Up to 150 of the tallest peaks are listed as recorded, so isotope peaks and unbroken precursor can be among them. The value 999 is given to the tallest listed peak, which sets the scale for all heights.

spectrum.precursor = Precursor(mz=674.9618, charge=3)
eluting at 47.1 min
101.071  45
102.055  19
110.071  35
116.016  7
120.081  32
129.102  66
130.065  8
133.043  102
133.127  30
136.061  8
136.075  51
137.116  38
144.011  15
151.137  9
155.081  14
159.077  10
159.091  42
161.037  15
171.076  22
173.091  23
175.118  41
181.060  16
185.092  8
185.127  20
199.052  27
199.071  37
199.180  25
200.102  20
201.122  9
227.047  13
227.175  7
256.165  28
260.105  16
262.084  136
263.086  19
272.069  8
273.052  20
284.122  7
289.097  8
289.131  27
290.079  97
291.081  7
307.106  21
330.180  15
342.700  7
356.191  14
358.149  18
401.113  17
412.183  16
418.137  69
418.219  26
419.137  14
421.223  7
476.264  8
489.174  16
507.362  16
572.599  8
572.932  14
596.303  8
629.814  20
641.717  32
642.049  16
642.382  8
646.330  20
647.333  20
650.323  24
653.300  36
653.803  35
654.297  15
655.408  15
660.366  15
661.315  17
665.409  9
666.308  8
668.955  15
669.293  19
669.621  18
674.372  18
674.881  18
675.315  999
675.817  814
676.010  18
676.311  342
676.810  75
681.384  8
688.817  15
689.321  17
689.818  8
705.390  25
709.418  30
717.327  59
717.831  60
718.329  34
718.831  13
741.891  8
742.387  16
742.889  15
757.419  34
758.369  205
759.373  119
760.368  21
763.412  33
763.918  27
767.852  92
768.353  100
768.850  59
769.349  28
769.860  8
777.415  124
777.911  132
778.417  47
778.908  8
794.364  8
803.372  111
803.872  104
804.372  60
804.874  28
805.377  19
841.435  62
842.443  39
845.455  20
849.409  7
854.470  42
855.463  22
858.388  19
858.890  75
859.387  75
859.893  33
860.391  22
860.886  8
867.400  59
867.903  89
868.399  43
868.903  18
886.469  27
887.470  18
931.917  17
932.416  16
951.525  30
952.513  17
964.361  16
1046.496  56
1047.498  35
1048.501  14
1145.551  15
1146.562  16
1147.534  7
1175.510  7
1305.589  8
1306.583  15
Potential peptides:
* C[+57.0215]EQATGAC[+57.0215]VC[+57.0215]KPGWWGR 0.99
Mods: carbamidomethylation on C1, carbamidomethylation on C8 and carbamidomethylation on C10
Monoisotopic mass: 2021.8659 Da
Mass error: -1.1 ppm
Share of listed intensity explained: 40%
Bonds covered: 14 of 16
Species: Homo sapiens
Neutral mass: 2021.864 Da
Residues whose order the peaks leave open: G13-W14, W15-G16
Peak annotations:
- immonium Q, 101.07
- immonium E, 102.06
- a1, 133.04
- internal-PG, 155.08
- internal-TG, 159.08
- immonium W, 159.09
- internal-AT, 173.09
- y1, 175.12
- internal-QA, 200.10
- internal-C[+57.0215]V, 260.11
- a2, 262.08
- a2 isotope, 263.09
- b2-H2O, 272.07
- internal-GAC[+57.0215], 289.10
- internal-C[+57.0215]K, 289.13
- b2, 290.08
- b2 isotope, 291.08
- b3-NH3, 401.11
- b3, 418.14
- y3, 418.22
- b3 isotope, 419.14
- b4, 489.17
- y10(2+), 653.30
- y10(2+) isotope, 653.80
- y5, 661.32
- parent-H2O(3+), 668.96
- parent-H2O(3+) isotope, 669.29
- y11(2+), 688.82
- y11(2+) isotope, 689.32
- y11(2+) 2nd isotope, 689.82
- y12(2+), 717.33
- y12(2+) isotope, 717.83
- y12(2+) 2nd isotope, 718.33
- y12(2+) 3rd isotope, 718.83
- y6, 758.37
- y6 isotope, 759.37
- y13(2+), 767.85
- y13(2+) isotope, 768.35
- y13(2+) 2nd isotope, 768.85
- y13(2+) 3rd isotope, 769.35
- y14-H2O(2+), 794.36
- y14(2+), 803.37
- y14(2+) isotope, 803.87
- y14(2+) 2nd isotope, 804.37
- y14(2+) 3rd isotope, 804.87
- y15-H2O(2+), 858.39
- y15-NH3(2+), 858.89
- y15-NH3(2+) isotope, 859.39
- y15-NH3(2+) 2nd isotope, 859.89
- y15-NH3(2+) 3rd isotope, 860.39
- y15(2+), 867.40
- y15(2+) isotope, 867.90
- y15(2+) 2nd isotope, 868.40
- y15(2+) 3rd isotope, 868.90
- y7, 886.47
- y7 isotope, 887.47
- y16(2+), 931.92
- y16(2+) isotope, 932.42
- y8, 1046.50
- y8 isotope, 1047.50
- y8 2nd isotope, 1048.50
- y9, 1145.55
- y9 isotope, 1146.56
- y10, 1305.59

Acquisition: Sampled organism(s): Homo sapiens. Sample details: extract: whole proteome; method: triplex SILAC (light/medium/heavy), basic reversed-phase fractionation, Q Exactive; silac mix: light lenalidomide 1 uM, medium lenalidomide 10 uM, heavy DMSO; fraction: 07. Protein cleavage by trypsin. Fragmentation was done with HCD.